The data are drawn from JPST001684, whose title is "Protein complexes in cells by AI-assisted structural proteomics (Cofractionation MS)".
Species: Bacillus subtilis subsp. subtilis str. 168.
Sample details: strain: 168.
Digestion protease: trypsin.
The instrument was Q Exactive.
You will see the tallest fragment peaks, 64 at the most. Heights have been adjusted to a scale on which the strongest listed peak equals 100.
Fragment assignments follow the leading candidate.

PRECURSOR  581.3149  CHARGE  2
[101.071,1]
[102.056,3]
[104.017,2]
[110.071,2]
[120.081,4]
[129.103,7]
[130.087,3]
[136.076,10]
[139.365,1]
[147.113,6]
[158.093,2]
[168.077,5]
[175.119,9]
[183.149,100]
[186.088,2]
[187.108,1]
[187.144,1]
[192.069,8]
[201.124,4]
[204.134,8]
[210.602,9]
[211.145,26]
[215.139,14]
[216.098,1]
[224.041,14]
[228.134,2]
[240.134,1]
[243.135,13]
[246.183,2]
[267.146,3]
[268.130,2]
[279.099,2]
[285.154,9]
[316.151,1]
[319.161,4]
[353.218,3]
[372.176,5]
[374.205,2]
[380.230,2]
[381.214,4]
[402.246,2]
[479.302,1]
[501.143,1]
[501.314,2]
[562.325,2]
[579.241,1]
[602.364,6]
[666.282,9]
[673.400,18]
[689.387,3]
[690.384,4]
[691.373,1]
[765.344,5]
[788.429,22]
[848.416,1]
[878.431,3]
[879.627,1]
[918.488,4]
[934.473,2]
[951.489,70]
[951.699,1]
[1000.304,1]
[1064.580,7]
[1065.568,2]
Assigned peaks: 101.071 = Imm-Q, 136.076 = Imm-Y, 158.093 = y1-NH3, 175.119 = y1, 183.149 = a2, 201.124 = internal TV, 211.145 = b2, 228.134 = internal VQ, 279.099 = internal YD, 374.205 = b3, 402.246 = y3, 501.314 = y4, 602.364 = y5, 673.400 = y6, 788.429 = y7, 934.473 = y8-NH3, 951.489 = y8, 1064.580 = y9
Best candidate: PIYDATVVQR (0.99)
Calculated monoisotopic mass: 1160.6190 Da
Precursor mass error: -3.2 ppm
Backbone bonds with an ion: 8 of 9
Neutral mass: 1160.615 Da
Specificity: one end was not made by the enzyme
Stretches of unproven order: V8-Q9